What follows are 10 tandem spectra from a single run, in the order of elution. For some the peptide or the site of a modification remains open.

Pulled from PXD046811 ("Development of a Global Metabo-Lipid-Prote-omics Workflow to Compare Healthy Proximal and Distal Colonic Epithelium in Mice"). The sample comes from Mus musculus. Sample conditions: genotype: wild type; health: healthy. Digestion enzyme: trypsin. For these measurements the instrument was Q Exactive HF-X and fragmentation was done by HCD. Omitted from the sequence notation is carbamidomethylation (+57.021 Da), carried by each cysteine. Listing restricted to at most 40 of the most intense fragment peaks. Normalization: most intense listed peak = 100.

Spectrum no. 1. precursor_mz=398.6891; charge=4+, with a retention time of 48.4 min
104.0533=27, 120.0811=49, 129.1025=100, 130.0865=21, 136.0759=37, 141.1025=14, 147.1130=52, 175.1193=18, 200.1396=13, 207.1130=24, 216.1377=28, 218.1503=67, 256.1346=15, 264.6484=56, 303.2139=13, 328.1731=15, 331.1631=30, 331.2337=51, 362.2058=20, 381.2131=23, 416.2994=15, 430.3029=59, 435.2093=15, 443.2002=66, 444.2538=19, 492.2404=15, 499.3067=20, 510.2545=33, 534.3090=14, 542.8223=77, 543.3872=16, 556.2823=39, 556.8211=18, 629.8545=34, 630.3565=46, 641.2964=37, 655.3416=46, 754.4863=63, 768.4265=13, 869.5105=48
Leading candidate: RTGCTFPEKPDFH
Match probability: 60%
Runners-up: anything else 40%
Precursor neutral mass: 1590.727 Da
Fragment matches: 120.08: immonium F; 435.21: y7^2
Apparently also in the isolation window: GRNDLMEYAK, 3+, precursor 399.53. Ions: 147.11: y1; 218.15: y2; 328.17: b3; 381.21: y3; 443.20: b4; 510.25: y4; 556.28: b5; 641.30: y5

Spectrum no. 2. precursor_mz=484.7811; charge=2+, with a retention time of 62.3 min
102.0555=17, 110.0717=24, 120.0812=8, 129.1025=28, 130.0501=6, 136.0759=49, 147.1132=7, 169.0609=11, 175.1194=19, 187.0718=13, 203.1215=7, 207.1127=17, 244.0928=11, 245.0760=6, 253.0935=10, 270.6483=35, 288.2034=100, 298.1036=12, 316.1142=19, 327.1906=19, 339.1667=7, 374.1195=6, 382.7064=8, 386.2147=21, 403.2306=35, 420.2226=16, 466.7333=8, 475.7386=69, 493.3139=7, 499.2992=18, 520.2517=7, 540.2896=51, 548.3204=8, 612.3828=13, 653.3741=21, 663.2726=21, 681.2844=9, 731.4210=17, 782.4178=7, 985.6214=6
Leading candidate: ENILLGPGR
Match probability: 45%
Runners-up: ENIILGPGR 45%
Precursor neutral mass: 967.548 Da
Fragment matches for the first candidate: 386.21: y4; 175.12: y1; 499.30: y5; 102.06: a1; 612.38: y6; 244.09: b2; 339.17: b3-H2O

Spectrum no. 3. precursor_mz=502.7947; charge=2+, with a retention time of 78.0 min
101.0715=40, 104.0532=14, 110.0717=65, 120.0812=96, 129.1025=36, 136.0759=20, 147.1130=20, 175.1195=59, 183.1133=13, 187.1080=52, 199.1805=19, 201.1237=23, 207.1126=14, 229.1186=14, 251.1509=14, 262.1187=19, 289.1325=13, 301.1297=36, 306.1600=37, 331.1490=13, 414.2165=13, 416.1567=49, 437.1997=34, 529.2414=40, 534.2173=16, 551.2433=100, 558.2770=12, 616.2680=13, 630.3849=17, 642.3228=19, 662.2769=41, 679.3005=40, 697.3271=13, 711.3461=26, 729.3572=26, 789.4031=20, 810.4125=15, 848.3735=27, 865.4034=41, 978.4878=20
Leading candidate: FNIGVEVVK
Match probability: 90%
Runners-up: nothing close
Precursor neutral mass: 1003.575 Da
Fragment matches: 120.08: immonium F; 129.10: y1-H2O; 147.11: y1; 262.12: b2; 642.32: b6-H2O; 630.38: y6; 414.22: b4-H2O
Apparently also in the isolation window: LDYHISVQNMMR, 3+, precursor 502.91. Ions: 175.12: y1; 229.12: b2; 306.16: y2; 437.20: y3; 529.24: b4; 551.24: y4; 679.30: y5; 729.36: b6; 865.40: y7; 978.49: y8

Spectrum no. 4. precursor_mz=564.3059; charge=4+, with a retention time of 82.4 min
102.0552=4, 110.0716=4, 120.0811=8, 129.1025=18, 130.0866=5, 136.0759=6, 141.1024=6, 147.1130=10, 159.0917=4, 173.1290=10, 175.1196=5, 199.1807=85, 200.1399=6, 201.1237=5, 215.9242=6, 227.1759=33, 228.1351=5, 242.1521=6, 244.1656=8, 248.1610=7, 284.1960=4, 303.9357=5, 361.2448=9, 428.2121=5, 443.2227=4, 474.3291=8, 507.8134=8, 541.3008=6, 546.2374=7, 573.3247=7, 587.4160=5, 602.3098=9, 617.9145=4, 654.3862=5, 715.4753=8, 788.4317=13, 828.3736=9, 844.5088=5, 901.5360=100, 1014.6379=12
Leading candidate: EFRLPIGNHFDKNITDIPK
Match probability: 60%
Runners-up: anything else 40%
Precursor neutral mass: 2253.194 Da
Fragment matches: 129.10: y1-H2O; 147.11: y1; 244.17: y2; 120.08: immonium F; 573.32: y5; 130.09: y1-NH3; 110.07: immonium H; 102.06: a1
Apparently also in the isolation window: LLGEQIILTK, 2+, precursor 564.36. Ions: 227.18: b2; 248.16: y2; 284.20: b3; 361.24: y3; 474.33: y4; 541.30: b5; 587.42: y5; 654.39: b6; 715.48: y6; 844.51: y7; 901.54: y8

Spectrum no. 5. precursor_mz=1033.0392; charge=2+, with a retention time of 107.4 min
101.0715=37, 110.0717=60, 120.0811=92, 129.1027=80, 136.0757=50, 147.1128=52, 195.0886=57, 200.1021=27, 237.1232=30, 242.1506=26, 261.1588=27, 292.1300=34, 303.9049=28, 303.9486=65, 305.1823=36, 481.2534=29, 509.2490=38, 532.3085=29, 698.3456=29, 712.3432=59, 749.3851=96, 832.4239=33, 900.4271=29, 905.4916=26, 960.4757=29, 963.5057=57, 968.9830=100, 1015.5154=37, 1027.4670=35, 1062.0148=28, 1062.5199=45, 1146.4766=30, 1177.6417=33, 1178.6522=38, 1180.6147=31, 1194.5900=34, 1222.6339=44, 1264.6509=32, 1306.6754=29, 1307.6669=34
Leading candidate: GHSNIYEVFLTQTVDTLK
Match probability: 90%
Runners-up: nothing close
Precursor neutral mass: 2064.064 Da
Fragment matches: 120.08: immonium F; 129.10: y1-H2O; 110.07: immonium H; 195.09: b2; 147.11: y1; 136.08: immonium Y; 509.25: b5; 101.07: immonium Q; 900.43: b8; 481.25: a5; 905.49: y8

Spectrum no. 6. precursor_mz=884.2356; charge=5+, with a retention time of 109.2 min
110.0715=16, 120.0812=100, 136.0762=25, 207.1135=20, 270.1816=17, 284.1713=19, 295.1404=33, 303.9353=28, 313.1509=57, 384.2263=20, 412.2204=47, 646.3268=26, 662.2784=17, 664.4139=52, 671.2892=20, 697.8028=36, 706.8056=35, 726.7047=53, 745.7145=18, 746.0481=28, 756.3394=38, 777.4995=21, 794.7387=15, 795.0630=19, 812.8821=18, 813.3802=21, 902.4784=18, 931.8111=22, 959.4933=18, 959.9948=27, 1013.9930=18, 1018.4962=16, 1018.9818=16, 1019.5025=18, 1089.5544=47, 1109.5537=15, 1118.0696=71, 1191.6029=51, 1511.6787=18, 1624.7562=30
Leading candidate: AYFQQHGCTFTAVIPTNVFGPYDNFNIEDGHVLPGLIHK
Match probability: 90%
Runners-up: nothing close
Precursor neutral mass: 4416.142 Da
Fragment matches: 120.08: immonium F; 1118.07: y20^2; 313.15: internal PTN; 726.70: y19^3; 664.41: y6; 1191.60: y21^2; 1089.55: y19^2; 412.22: internal PTNV; 756.34: b13^2; 697.80: b12-H2O^2; 706.81: b12^2; 295.14: internal PTN-H2O; 1624.76: b14; 746.05: y20^3 iso1; 959.99: y17^2 iso1; 136.08: immonium Y; 931.81: y25^3; 813.38: b14^2 iso1; 777.50: y7; 207.11: a2; 671.29: b11^2; 284.17: y2; 812.88: b14^2; 959.49: y17^2; 745.71: y20^3; 1511.68: b13; 662.28: b11-H2O^2; 1018.50: b18^2; 110.07: immonium H; 794.74: y21^3; 1109.55: y20-NH3^2

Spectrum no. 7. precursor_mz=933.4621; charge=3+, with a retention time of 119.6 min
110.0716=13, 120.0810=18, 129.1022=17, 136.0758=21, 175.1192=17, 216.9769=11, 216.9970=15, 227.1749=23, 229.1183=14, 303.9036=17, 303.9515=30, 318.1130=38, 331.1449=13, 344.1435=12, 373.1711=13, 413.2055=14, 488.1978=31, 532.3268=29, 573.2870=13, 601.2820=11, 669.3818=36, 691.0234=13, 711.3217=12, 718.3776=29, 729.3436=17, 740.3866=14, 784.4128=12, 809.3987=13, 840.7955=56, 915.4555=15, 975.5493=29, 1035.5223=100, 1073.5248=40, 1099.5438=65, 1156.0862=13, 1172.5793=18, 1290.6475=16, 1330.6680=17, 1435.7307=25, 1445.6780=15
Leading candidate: LDDSGIGAPSVEVLDSAVSAMDHPFLR
Match probability: 99%
Runners-up: nothing close
Precursor neutral mass: 2797.364 Da
Fragment matches: 1035.52: y19^2; 1099.54: y21^2; 1073.52: y9; 318.11: internal AMD; 669.38: y5; 488.20: b5; 532.33: y4; 120.08: immonium F; 1172.58: y10; 1330.67: y12; 175.12: y1; 729.34: b8; 915.46: y7; 1445.68: y13; 413.21: internal PSVE; 229.12: b2; 110.07: immonium H; 573.29: a6; 373.17: internal DSGI; 1156.09: y22^2; 344.14: b3; 711.32: b8-H2O; 784.41: y6; 601.28: b6

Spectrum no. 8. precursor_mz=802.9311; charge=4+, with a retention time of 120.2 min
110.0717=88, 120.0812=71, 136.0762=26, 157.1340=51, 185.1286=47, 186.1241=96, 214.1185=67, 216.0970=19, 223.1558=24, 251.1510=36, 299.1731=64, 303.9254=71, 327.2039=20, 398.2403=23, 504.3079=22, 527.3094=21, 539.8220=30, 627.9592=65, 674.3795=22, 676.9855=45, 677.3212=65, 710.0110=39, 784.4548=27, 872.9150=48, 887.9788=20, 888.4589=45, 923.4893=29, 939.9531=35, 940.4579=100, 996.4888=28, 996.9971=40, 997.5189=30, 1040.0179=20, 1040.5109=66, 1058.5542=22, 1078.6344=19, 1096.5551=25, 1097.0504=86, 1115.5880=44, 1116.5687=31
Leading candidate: KVEAVFVGTGDLFAAMLLAWTHKHPDNLK
Match probability: 60%
Runners-up: anything else 40%
Precursor neutral mass: 3207.695 Da
Fragment matches: 110.07: immonium H; 120.08: immonium F; 923.49: y16^2; 674.38: b6; 527.31: b5; 887.98: y15^2
Apparently also in the isolation window: GRLPQLSAAIALVGGISQQLQER, 3+, precursor 802.46. Ions: 888.46: y7; 1058.55: y9; 1078.63: b11; 1115.59: y10

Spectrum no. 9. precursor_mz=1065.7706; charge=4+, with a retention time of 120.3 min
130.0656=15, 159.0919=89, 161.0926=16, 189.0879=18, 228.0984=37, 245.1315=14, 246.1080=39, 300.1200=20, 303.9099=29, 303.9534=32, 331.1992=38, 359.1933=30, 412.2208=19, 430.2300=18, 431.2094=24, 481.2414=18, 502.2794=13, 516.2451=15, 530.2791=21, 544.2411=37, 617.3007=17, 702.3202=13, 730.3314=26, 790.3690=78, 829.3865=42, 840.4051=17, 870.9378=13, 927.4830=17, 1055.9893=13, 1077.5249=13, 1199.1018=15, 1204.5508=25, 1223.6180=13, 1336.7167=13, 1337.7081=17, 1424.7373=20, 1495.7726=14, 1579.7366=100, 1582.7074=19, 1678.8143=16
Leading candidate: TSGLASPQLVFSHWEVIPSDPFWVPTTEEEYLHFGEK
Match probability: 60%
Runners-up: anything else 40%
Precursor neutral mass: 4259.053 Da
Fragment matches: 1579.74: y13; 159.09: immonium W; 790.37: y13^2; 246.11: b3; 331.20: a4; 228.10: b3-H2O; 544.24: internal PSDPF; 359.19: b4; 1204.55: y20^2; 431.21: internal PFW; 530.28: internal PFWV; 300.12: internal PSD; 412.22: b5-H2O; 430.23: b5; 189.09: b2; 617.30: y5; 161.09: a2; 1678.81: y14; 130.07: y2-NH3^2

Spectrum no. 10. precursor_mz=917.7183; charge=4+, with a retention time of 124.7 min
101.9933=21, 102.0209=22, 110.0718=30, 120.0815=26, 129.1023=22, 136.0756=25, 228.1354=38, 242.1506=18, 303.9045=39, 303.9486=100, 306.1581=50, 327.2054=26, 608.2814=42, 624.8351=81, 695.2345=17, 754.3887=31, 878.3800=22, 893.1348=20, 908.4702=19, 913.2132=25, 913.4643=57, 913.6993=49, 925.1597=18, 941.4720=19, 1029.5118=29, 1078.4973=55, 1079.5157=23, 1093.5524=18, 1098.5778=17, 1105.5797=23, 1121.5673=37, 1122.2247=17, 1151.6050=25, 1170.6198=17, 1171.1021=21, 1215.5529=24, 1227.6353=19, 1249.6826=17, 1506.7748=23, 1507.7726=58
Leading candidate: VEALRDAATAVEQEKEILLEMIHSIQNSQDMR
Match probability: 60%
Runners-up: anything else 40%
Precursor neutral mass: 3666.844 Da
Fragment matches: 1507.77: b27-H2O^2; 913.46: prec-NH3^4; 1078.50: y9; 306.16: y2; 608.28: y10^2; 1121.57: b30^3; 110.07: immonium H; 913.21: prec-H2O^4; 1215.55: y10; 878.38: y7; 893.13: b24^3; 1170.62: b21^2